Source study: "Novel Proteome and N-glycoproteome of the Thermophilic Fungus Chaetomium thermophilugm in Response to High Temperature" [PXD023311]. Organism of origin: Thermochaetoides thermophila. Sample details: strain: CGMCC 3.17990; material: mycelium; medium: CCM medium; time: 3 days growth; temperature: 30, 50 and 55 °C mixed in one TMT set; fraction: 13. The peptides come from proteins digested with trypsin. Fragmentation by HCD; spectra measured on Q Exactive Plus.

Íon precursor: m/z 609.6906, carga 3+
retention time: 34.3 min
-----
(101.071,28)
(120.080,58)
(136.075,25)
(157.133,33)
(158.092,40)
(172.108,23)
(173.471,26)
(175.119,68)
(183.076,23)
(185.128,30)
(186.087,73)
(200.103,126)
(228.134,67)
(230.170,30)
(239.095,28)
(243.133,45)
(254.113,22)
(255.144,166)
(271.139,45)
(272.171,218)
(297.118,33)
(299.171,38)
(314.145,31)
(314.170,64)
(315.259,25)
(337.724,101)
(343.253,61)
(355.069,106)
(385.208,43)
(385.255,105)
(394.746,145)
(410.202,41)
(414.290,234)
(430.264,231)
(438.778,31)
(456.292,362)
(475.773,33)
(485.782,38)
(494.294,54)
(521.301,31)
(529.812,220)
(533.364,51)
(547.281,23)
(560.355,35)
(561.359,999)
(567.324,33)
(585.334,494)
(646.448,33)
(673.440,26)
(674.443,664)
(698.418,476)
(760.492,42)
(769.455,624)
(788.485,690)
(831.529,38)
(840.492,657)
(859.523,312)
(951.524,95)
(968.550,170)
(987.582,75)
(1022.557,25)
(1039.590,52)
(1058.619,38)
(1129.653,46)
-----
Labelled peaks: b3 at 561.36 | b5 at 788.49 | b4 at 674.44 | y8 at 840.49 | y7 at 769.46 | y5 at 585.33 | y6 at 698.42 | y4 at 456.29 | b6 at 859.52 | b2 at 414.29 | y2 at 272.17 | y9 at 968.55 | y2-NH3 at 255.14 | int AQ at 200.10 | y3 at 385.26 | y9-NH3 at 951.52 | b7 at 987.58 | int NA at 186.09 | y1 at 175.12 | int LN at 228.13 | int ALE at 314.17 | b1 at 343.25 | imm F at 120.08 | y10 at 1039.59 | a3 at 533.36 | b9 at 1129.65 | int AQA at 271.14 | int LE at 243.13 | int AALE at 385.21 | a5 at 760.49 | y1-NH3 at 158.09 | int LNA at 299.17 | a6 at 831.53 | b8 at 1058.62 | int AL-CO at 157.13 | y5-H2O at 567.32 | a4 at 646.45 | y9-H2O++ at 475.77 | int NAQ at 314.15 | intact tag at 230.17 | int AL at 185.13 | imm Q at 101.07 | y10-NH3 at 1022.56 | a1 at 315.26 | int AQ-CO at 172.11
Assignment: [+229.1629]-LAFLNAQAALEALPR 99%
Modified residues: a TMT 6/10/11-plex tag on the N-terminus
Calculated mass: 1826.0617 Da
Matched intensity: 86%
Backbone bonds with an ion: 14 of 14
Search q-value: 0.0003
Protein: glycerol-3-phosphate dehydrogenase (CTHT_0001210, G0RZ04)
Protein's organism: Chaetomium thermophilum
Order not shown by the fragments: none